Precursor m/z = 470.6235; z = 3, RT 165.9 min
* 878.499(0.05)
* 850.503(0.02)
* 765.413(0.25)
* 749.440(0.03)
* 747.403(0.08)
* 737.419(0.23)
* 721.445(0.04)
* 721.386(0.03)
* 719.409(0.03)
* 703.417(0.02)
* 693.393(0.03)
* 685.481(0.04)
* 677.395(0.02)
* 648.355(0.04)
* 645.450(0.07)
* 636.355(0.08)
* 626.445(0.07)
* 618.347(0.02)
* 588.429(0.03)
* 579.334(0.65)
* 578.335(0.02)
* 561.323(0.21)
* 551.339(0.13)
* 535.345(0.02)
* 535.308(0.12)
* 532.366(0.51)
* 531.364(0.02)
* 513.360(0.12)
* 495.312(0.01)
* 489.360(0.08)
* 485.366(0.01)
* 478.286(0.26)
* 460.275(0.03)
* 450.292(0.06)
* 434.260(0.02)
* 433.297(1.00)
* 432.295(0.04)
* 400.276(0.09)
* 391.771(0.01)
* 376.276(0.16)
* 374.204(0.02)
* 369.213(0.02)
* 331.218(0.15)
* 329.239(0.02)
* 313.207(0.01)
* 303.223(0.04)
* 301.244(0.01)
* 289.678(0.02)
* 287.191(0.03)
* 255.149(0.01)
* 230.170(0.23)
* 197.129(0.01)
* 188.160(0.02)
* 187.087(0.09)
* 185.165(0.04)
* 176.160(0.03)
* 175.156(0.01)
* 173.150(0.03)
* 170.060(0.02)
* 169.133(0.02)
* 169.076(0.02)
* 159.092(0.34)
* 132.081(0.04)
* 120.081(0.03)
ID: [+229.1629]-TFTWLVGK[+229.1629] - 99%
Modifications: a TMT 6/10/11-plex tag on the N-terminus and a TMT 6/10/11-plex tag on K8
Taxon: Homo sapiens
Order taken from the database: none
Identified fragments:
120.081 → immonium F
159.092 → immonium W
230.170 → whole tag
303.223 → a1
331.218 → b1
376.276 → y1
433.297 → y2
450.292 → a2
460.275 → b2-H2O
478.286 → b2
532.366 → y3
551.339 → a3
561.323 → b3-H2O
579.334 → b3
645.450 → y4
737.419 → a4
747.403 → b4-H2O
765.413 → b4
850.503 → a5
878.499 → b5

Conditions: Origin (species): Homo sapiens. Conditions of this sample: material: lung tissue; clinical group: never-smoker lung adenocarcinoma without EGFR or ALK alteration; extract: tryptic peptides, high-pH reversed-phase fraction, global proteome; fraction: 10. Protease: trypsin. The peptide ions were fragmented by HCD; the mass spectrometer was Q Exactive.